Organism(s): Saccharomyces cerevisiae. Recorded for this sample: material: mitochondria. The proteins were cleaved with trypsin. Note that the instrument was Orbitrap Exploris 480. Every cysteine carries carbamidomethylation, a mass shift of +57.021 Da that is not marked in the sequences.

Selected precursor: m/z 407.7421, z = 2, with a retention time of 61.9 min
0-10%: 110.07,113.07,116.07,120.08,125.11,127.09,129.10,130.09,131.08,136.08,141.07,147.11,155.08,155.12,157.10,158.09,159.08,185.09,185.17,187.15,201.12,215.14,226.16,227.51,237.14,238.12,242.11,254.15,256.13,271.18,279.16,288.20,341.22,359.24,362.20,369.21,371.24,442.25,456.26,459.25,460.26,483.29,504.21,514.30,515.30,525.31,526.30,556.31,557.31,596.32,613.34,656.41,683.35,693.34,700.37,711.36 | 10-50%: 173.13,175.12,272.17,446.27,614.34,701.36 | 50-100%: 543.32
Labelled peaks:
175.12,y1 +R
288.20,y2 +L
359.24,y3 +A
446.27,y4 +S
543.32,y5 +P
272.17,y5++
656.41,y6 +L
159.08,b2 +GT
369.21,b4 +LP
158.09,y1-NH3
271.18,y2-NH3
525.31,y5-H2O
526.30,y5-NH3
141.07,b2-H2O
254.15,b3-H2O
131.08,a2
157.10,int. PS-CO
185.09,int. PS
187.15,int. TL-CO
215.14,int. TL
238.12,int. PSA-H2O
256.13,int. PSA
Peptide: GTLPSALR
Confidence in the match: confident, 99%
Lower-ranked matches: none found
PTMs: none
Matched intensity: 61%
Bond coverage: 6 of 7
From protein: Mitochondrial glycine transporter (HEM25, Q07534)
Organism: Saccharomyces cerevisiae
Precursor neutral mass: 813.470 Da
Residues the ladder does not order: G1-T2